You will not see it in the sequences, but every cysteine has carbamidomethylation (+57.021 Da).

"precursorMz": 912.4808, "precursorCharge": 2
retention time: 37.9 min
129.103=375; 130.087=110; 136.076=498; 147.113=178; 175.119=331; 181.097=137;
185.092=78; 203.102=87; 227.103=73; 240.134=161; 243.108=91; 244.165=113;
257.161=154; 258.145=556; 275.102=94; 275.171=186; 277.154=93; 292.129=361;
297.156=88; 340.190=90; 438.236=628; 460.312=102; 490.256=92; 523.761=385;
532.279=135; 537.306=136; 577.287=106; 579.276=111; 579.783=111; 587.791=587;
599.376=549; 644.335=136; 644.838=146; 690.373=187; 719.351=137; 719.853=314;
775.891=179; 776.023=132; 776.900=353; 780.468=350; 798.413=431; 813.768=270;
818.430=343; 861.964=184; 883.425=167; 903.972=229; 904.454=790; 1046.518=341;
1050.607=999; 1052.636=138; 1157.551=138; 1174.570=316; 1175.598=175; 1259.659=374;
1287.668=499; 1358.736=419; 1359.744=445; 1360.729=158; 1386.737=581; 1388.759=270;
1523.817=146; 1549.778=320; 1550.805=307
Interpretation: RWFSIQNNQLVYQK - very high, 99%
Mods: none; Calculated mass: 1822.9479 Da; Precursor error: -0.4 ppm; Share of listed intensity explained: 52%; Backbone bonds with an ion: 10 of 13; Source protein: Arf-GAP with coiled-coil, ANK repeat and PH domain-containing protein 2 (ACAP2, Q15057); Position in protein: 287-300; Measured neutral mass: 1822.947 Da
Peak labels: {"y1-18": 129.103, "y1-17": 130.087, "imm(Y)": 136.076, "y1": 147.113, "y2-18": 257.161, "y2-17": 258.145, "y2": 275.171, "y3": 438.236, "b3": 490.256, "b8^2": 523.761, "y4": 537.306, "b4": 577.287, "b9-17^2": 579.276, "b9-17^2 13C": 579.783, "b9^2": 587.791, "b10^2": 644.335, "b10^2 13C": 644.838, "b5": 690.373, "b6": 818.430, "parent-17^2": 903.972, "b8": 1046.518, "b9-17": 1157.551, "b9": 1174.570, "a10": 1259.659, "b10": 1287.668, "a11": 1358.736, "a11 13C": 1359.744, "b11": 1386.737, "b12": 1549.778}

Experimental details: Biological source: Homo sapiens. The sample: strain: HEK293T; material: cells; treatment: paclitaxel (mitotic arrest); time: mitosis; medium: DMEM with 10% fetal bovine serum; extract: anti-FLAG immunoprecipitation, in-gel digest. The peptides result from digestion with trypsin. Instrument: Q Exactive HF, HCD.